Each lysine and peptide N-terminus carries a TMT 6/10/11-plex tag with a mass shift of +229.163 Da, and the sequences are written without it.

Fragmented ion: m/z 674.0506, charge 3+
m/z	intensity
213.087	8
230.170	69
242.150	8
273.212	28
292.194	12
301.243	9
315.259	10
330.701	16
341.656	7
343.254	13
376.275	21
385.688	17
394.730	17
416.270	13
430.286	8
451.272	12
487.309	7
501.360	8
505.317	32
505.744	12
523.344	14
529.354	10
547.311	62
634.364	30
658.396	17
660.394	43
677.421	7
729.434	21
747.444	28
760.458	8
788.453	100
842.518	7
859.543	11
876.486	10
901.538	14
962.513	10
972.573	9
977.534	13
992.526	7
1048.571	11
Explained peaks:
505.32  y2+ +KE
634.36  y3+ +E
747.44  y4+ +L
876.49  y5+ +E
977.53  y6+ +T
1048.57  y7+ +A
416.27  b2+ +SV
547.31  b3+ +M
660.39  b4+ +L
788.45  b5+ +Q
901.54  b6+ +I
972.57  b7+ +A
487.31  y2-H2O+
729.43  y4-H2O+
760.46  a5+
242.15  int LQ
230.17  whole tag
Leading candidate: SVMLQIAATELEKE
Conf.: 99%
Mods: only the fixed ones
Precursor error: -1.4 ppm
Cleavages seen: 11 of 13
Specificity: one end was not made by the enzyme

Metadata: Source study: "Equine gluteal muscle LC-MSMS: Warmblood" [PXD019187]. Species: Equus caballus. Recorded for this sample: strain: Warmblood; material: gluteus medius muscle; mixed groups: myofibrillar myopathy and control horses in one TMT10 set; extract: RIPA buffer protein extract, tryptic peptides. Cleavage enzyme: trypsin. Instrument used: Q Exactive HF.